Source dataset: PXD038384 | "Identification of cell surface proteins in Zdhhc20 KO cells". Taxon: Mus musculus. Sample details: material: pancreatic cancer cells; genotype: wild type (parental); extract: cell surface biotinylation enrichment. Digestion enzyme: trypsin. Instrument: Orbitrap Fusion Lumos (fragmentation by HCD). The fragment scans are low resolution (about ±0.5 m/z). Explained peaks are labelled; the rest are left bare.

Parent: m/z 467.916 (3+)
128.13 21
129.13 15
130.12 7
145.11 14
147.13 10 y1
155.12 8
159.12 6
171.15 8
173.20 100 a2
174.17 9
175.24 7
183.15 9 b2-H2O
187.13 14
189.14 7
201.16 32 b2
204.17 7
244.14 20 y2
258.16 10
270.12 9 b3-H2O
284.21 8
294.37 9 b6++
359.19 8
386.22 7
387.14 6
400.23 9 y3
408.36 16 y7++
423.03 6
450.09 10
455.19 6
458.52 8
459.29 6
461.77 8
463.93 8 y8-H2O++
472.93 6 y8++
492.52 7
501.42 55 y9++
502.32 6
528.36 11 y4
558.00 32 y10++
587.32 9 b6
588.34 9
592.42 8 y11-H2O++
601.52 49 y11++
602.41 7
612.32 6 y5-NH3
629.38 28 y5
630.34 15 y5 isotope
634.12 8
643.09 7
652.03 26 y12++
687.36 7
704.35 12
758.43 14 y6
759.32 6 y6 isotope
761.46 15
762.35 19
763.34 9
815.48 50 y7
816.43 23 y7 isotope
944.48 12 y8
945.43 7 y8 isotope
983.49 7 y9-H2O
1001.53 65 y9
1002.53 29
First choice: VTSLGEGETQRPK
P(correct): 0.99
Close rivals: none close
Modified residues: none
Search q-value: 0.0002
Observed mass: 1400.726 Da
Order taken from the database: none